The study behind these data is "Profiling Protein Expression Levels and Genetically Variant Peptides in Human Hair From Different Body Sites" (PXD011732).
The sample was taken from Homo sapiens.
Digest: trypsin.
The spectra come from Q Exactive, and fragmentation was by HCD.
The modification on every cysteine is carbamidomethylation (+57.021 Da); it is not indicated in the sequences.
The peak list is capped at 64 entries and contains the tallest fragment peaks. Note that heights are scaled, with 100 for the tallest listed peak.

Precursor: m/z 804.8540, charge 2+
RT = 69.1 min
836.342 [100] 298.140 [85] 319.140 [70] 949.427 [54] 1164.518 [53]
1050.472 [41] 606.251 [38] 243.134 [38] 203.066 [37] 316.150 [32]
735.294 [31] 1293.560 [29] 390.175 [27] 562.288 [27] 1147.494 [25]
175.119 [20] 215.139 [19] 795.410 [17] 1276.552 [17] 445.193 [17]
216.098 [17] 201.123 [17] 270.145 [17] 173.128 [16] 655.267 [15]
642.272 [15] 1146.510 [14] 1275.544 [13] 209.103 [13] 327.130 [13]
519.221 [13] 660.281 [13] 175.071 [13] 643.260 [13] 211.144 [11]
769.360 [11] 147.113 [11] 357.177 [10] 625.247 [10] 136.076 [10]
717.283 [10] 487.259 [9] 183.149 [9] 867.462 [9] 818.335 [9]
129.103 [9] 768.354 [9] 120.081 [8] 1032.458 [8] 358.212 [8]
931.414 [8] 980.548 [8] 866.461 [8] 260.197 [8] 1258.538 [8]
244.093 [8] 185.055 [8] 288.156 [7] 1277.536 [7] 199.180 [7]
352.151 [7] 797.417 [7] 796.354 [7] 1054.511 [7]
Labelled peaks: 319.140 [y2] | 390.175 [y3] | 519.221 [y4] | 606.251 [y5] | 735.294 [y6] | 836.342 [y7] | 949.427 [y8] | 1050.472 [y9] | 1164.518 [y10] | 1293.560 [y11] | 203.066 [b2] | 316.150 [b3] | 445.193 [b4] | 660.281 [b6] | 717.283 [y6-H2O] | 818.335 [y7-H2O] | 931.414 [y8-H2O] | 1032.458 [y9-H2O] | 1146.510 [y10-H2O] | 1147.494 [y10-NH3] | 1275.544 [y11-H2O] | 185.055 [b2-H2O] | 298.140 [b3-H2O] | 642.272 [b6-H2O] | 643.260 [b6-NH3] | 175.071 [a2] | 288.156 [a3] | 173.128 [SL-CO internal] | 201.123 [SL internal] | 209.103 [AH internal] | 215.139 [TL internal] | 216.098 [NT internal] | 243.134 [LE internal] | 244.093 [EN internal] | 357.177 [LEN internal] | 136.076 [imm. Y] | 1276.552 [y11-H2O 13C]
Proposed sequence: DSLENTLTESEAHY [99%]
Chemical formula: C67H101N17O29 | Calculated monoisotopic mass: 1607.6951 Da | Share of listed intensity explained: 77% | Backbone bonds with an ion: 11 of 13 | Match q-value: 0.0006 | Protein's organism: Homo sapiens | Termini: one end was not made by the enzyme | Residues the ladder does not order: D1-S2, H13-Y14